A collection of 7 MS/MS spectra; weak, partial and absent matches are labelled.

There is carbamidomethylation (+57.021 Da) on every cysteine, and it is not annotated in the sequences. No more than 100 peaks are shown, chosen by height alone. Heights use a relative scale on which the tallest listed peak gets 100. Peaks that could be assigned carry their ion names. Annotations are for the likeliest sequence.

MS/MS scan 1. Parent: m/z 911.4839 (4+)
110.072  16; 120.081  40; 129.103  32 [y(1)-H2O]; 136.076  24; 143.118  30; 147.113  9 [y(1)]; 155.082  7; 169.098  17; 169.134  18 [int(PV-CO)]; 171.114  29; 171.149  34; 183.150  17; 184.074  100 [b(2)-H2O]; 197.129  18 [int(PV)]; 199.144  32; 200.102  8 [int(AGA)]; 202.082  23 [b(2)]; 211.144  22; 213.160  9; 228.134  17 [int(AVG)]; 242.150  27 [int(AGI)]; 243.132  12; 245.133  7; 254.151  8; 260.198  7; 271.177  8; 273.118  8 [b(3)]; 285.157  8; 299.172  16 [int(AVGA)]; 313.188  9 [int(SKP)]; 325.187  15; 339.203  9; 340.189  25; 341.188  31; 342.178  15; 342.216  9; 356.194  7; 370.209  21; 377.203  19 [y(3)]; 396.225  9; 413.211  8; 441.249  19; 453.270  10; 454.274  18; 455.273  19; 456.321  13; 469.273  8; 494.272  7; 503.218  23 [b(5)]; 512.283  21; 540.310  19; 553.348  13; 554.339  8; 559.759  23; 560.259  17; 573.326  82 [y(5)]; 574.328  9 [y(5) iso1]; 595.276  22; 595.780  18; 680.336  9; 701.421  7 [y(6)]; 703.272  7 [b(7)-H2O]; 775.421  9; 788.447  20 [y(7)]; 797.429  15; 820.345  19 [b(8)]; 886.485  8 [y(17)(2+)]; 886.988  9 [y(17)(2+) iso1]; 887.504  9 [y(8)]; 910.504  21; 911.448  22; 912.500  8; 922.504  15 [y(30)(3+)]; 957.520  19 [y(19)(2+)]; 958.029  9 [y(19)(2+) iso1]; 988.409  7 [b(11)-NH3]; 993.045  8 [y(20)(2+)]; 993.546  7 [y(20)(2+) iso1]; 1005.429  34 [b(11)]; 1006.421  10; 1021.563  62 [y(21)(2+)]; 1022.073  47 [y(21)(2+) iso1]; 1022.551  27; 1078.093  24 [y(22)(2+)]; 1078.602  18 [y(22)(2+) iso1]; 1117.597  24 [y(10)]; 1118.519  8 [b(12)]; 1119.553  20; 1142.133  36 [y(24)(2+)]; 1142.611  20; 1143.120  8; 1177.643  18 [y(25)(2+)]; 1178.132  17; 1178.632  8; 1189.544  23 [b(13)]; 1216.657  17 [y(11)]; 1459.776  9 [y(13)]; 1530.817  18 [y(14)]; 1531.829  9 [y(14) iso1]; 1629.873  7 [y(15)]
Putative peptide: SNATEM[+15.9949]AVGAGIAVAGALGAAAAAVADKVTEVSKPVTEK via the M+1 peak - 99%
Calculated monoisotopic mass: 3640.8982 Da | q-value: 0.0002 | Protein match: Uncharacterized protein (NCU01283, V5IMD1)

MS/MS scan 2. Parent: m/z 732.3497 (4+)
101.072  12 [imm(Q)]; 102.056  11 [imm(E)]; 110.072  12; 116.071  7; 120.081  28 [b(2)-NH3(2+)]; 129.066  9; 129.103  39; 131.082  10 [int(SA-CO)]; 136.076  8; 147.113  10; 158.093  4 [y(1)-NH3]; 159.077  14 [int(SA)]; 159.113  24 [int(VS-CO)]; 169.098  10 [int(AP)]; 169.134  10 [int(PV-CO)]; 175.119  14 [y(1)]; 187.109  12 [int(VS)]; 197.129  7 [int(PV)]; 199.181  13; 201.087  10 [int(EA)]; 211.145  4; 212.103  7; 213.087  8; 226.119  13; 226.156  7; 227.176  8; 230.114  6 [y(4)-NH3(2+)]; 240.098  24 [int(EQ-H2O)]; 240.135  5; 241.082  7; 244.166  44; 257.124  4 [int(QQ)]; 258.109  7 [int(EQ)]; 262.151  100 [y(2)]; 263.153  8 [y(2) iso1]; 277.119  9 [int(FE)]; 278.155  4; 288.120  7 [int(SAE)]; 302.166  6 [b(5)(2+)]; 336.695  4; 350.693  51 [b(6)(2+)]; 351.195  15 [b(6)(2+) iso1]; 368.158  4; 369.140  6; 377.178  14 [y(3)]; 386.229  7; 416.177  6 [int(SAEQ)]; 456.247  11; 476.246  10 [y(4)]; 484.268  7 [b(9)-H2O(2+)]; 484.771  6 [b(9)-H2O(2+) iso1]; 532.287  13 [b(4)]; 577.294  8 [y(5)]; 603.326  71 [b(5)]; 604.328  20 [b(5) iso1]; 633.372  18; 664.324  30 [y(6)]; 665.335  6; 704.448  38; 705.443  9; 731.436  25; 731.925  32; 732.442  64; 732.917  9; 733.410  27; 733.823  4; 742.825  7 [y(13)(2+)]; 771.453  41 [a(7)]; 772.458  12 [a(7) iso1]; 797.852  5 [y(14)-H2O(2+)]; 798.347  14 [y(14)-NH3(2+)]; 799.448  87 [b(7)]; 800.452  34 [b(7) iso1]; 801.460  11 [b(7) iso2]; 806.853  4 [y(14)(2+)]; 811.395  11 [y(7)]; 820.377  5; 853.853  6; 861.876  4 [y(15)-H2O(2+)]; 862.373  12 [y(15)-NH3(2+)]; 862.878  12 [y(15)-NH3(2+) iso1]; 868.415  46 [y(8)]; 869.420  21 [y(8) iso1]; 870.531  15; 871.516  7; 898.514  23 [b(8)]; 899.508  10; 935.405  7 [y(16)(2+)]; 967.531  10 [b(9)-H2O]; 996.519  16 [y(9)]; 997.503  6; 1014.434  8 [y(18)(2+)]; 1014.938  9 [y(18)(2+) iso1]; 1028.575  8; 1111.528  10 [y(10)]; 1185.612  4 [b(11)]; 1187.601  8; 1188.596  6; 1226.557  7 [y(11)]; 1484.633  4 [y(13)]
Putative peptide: VRFEAPVVSAEQQEEDDKGFSTVDSR via the M+1 peak - 98%
Calculated monoisotopic mass: 2924.3788 Da | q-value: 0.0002 | Protein match: Eukaryotic translation initiation factor 3 subunit C (nip-1, Q7SBD4)

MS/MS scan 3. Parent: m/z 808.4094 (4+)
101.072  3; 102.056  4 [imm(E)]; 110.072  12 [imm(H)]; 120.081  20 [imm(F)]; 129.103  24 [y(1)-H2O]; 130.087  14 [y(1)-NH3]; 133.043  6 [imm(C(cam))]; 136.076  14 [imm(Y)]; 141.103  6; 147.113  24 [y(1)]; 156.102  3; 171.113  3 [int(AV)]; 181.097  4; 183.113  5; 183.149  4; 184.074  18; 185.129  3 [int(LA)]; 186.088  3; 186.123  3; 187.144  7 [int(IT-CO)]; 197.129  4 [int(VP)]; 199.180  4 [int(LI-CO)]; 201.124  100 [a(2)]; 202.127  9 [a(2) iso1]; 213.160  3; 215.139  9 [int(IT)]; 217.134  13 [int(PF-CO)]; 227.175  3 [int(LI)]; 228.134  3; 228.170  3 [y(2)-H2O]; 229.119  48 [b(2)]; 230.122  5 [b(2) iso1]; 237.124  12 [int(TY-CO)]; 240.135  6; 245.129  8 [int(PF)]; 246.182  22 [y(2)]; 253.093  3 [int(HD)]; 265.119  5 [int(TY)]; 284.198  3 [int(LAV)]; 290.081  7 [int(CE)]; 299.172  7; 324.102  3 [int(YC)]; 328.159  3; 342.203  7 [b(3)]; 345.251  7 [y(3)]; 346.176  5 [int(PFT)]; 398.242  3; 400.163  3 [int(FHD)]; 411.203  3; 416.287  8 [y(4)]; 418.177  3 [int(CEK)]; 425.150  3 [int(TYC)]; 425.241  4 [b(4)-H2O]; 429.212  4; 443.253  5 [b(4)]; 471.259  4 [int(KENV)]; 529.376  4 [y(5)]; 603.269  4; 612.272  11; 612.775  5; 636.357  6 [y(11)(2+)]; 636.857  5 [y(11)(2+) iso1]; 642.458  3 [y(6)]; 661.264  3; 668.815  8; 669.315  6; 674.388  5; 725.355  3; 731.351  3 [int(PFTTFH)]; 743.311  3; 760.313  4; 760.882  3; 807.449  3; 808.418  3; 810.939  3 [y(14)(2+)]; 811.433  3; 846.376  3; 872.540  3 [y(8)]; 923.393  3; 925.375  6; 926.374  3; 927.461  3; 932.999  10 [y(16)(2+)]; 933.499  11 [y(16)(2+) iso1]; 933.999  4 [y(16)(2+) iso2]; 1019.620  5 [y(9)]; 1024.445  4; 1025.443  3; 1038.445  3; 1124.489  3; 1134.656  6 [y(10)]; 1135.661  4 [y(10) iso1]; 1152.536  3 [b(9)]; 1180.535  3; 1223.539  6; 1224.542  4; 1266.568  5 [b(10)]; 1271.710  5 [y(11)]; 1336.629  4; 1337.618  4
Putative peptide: DLITYCEKENVPFTTFHDFTEILAVVK via the M+1 peak - 98%
Calculated monoisotopic mass: 3228.6053 Da | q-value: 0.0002 | Protein match: Phosphoserine phosphatase (NCU06554, Q1K8F2)

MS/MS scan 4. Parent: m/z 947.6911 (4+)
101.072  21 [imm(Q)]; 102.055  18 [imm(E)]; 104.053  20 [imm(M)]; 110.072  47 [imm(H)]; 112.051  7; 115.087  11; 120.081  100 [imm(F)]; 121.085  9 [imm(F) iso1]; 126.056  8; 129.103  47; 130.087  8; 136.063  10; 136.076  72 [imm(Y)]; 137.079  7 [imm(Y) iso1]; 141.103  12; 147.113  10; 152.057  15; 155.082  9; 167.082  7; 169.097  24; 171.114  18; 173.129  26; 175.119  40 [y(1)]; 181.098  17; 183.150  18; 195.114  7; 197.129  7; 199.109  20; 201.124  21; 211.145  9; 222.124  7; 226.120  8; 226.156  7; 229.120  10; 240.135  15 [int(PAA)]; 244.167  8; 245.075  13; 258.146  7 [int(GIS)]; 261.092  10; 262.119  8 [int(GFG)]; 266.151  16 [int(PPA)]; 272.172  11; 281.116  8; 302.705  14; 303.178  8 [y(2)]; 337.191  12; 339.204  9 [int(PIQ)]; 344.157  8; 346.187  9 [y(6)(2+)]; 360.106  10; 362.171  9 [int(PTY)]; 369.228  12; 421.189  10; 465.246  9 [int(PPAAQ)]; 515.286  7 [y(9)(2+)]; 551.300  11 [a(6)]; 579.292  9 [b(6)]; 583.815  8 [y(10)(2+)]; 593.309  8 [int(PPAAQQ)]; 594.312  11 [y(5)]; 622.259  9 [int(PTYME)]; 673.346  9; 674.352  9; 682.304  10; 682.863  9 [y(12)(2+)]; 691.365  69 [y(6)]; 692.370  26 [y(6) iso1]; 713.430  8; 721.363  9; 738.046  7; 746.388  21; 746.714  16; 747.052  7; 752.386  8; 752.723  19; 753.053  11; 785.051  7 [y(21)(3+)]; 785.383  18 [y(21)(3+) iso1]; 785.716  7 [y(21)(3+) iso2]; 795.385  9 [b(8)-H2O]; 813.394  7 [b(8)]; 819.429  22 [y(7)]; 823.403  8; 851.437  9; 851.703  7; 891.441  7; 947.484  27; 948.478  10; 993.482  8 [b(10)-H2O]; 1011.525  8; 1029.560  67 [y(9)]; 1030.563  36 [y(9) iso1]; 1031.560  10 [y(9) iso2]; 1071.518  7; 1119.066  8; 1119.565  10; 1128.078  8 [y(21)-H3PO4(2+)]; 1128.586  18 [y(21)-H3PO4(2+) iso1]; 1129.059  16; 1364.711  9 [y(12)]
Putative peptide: FGFGGISFPTYMEPPAAQQQTS[+79.9663]PTHPIQPPGHQR via the M+1 peak - 55%; or FGFGGISFPTYMEPPAAQQQT[+79.9663]SPTHPIQPPGHQR via the M+1 peak - 20%; or FGFGGISFPTY[+79.9663]MEPPAAQQQTSPTHPIQPPGHQR via the M+1 peak - 10%
Protein match: Rho guanyl nucleotide exchange factor (rgf3, V5IQ08)

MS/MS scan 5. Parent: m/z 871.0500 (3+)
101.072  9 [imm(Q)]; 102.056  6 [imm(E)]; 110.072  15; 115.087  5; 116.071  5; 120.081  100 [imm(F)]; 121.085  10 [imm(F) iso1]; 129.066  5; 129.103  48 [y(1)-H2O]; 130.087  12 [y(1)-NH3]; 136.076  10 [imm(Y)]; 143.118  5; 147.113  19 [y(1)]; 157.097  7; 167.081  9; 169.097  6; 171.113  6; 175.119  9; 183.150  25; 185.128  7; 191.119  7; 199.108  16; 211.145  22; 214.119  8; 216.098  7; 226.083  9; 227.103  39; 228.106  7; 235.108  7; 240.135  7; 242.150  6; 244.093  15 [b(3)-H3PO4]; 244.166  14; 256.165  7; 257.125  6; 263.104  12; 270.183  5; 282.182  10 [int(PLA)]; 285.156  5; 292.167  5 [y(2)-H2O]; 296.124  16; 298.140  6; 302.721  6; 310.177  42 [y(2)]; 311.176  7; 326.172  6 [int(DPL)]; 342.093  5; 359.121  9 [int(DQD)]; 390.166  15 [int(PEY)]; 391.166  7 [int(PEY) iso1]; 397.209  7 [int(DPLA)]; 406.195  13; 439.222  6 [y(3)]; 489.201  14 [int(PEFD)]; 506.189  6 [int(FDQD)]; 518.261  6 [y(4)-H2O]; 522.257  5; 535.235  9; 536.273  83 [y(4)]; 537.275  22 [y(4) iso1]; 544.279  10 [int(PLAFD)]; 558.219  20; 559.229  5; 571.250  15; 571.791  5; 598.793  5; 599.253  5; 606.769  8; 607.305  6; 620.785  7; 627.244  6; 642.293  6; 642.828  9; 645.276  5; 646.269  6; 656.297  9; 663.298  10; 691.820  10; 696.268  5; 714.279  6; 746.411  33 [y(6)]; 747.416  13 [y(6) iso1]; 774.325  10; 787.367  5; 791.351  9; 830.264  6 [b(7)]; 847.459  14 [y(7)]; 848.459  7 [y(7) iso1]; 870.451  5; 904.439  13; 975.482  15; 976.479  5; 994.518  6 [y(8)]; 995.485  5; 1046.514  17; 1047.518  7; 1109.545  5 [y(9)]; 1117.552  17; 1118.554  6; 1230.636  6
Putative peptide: SSS[+79.9663]PEFDPLAFDQDFTPLPEYK via the M+1 peak - 65%; or SS[+79.9663]SPEFDPLAFDQDFTPLPEYK via the M+1 peak - 15%; or S[+79.9663]SSPEFDPLAFDQDFTPLPEYK via the M+1 peak - 15%
Protein match: Protein-lysine N-methyltransferase EFM6 (EFM6, V5ILY6)

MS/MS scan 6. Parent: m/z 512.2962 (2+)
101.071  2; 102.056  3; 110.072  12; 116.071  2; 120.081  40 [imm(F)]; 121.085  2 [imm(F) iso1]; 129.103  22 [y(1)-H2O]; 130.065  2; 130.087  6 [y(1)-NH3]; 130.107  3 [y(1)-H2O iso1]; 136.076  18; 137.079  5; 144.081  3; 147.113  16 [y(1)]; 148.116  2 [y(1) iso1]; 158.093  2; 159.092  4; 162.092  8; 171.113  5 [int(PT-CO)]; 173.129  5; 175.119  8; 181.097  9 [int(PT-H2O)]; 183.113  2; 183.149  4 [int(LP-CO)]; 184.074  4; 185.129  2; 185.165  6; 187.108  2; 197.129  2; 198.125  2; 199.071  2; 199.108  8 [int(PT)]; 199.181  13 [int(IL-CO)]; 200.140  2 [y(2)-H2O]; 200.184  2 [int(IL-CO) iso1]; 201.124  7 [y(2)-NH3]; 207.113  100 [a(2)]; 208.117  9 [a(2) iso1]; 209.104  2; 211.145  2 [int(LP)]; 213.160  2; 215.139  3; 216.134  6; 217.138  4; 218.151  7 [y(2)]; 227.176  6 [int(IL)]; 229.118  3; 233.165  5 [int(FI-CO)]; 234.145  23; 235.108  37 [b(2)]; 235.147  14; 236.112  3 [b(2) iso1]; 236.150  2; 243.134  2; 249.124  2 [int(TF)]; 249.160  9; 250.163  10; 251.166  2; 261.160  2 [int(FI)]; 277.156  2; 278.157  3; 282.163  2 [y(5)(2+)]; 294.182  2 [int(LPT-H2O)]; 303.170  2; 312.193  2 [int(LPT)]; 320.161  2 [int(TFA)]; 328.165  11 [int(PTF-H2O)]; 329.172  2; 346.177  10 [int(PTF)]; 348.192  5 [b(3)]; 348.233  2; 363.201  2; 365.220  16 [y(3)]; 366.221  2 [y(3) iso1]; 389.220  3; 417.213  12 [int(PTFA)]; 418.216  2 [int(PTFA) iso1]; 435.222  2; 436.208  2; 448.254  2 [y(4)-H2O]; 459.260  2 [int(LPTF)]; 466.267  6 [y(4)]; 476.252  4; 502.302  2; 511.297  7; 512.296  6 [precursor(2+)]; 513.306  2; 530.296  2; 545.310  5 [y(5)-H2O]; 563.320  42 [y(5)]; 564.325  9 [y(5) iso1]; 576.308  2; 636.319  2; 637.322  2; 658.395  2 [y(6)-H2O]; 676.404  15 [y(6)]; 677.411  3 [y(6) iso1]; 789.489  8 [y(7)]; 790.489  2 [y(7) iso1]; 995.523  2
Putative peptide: SFILPTFAK - 99%
Calculated monoisotopic mass: 1022.5801 Da | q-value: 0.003 | Protein match: Spermidine synthase (spe-3, Q9Y8H7) | Cleavage: one end was not made by the enzyme

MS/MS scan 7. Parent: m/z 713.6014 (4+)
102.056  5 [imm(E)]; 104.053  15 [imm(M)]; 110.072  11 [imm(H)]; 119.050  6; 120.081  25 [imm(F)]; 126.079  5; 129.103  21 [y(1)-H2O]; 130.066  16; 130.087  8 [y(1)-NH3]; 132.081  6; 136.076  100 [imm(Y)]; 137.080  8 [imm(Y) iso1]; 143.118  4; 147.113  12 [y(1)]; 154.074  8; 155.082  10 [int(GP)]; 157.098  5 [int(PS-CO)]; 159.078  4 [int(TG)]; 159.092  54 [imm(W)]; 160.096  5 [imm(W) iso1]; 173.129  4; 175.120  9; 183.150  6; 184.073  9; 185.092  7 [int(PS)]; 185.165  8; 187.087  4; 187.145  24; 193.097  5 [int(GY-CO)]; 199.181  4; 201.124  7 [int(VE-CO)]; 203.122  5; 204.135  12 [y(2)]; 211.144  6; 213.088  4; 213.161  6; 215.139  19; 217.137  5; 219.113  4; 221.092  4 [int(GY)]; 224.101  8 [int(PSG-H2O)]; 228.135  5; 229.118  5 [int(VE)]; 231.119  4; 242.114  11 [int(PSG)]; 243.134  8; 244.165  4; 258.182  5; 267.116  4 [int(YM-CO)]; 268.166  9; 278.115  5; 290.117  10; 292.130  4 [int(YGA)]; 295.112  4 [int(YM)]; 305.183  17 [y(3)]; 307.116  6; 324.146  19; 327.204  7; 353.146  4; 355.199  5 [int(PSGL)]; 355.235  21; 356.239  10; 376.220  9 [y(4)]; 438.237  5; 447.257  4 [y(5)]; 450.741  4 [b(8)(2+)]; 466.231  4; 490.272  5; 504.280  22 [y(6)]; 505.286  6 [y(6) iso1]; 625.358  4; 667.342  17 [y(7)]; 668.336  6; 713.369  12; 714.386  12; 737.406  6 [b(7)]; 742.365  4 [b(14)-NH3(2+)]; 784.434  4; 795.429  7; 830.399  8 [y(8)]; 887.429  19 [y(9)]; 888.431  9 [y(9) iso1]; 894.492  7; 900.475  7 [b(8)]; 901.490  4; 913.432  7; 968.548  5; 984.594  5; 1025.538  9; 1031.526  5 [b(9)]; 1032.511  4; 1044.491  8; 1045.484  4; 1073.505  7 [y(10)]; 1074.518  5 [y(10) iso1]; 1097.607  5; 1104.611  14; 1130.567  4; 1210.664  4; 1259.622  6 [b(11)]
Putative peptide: KHGGPFLYMVEPSGLYWGYYGAATGK via the M+2 peak - 99%
Calculated monoisotopic mass: 2848.3683 Da | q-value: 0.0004 | Protein match: Proteasome subunit alpha type (NCU02493, Q7SG71)

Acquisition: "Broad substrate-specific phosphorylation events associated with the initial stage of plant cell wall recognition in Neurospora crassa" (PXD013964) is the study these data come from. The biological source of the sample is Neurospora crassa. Mycelia lysed, reduced, alkylated, trypsin digested, C18 desalted; 200 µg peptides enriched for phosphopeptides by Fe3+-NTA IMAC; label-free LC-MS/MS on Q Exactive (HF) for global and phospho-proteome. Digestion of the proteins employed trypsin.